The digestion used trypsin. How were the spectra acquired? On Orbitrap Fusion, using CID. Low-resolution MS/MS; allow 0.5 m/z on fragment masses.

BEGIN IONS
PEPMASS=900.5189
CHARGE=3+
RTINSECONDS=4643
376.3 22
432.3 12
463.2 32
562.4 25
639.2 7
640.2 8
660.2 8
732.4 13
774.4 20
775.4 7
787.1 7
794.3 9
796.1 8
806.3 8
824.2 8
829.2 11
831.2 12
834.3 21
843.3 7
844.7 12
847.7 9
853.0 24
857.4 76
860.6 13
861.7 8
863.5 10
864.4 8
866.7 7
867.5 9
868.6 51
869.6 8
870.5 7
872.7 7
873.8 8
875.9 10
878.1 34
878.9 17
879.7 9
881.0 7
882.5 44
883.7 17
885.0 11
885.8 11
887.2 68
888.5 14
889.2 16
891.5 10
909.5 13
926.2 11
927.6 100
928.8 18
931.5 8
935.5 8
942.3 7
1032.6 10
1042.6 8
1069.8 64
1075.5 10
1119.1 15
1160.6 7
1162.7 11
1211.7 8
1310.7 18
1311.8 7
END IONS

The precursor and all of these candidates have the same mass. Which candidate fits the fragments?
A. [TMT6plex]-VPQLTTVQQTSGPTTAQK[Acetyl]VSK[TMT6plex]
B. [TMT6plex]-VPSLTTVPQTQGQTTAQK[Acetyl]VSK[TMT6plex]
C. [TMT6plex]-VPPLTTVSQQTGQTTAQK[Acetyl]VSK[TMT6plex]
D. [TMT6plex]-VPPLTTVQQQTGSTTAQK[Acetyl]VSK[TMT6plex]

The peptide is [TMT6plex]-VPSLTTVPQTQGQTTAQK[Acetyl]VSK[TMT6plex] (B).

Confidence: 99%
Peak annotations: y1 376.3, y2 463.2, y3 562.4, y10^2 660.2, y4 732.4, y12^2 774.4, y5 860.6, y5 13C 861.7, y14-18^2 878.1, b15^2 885.0, y14^2 887.2, b7-18 909.5, b7 927.6, y6 931.5, y7 1032.6, b18^2 1069.8, b19^2 1119.1, b20^2 1162.7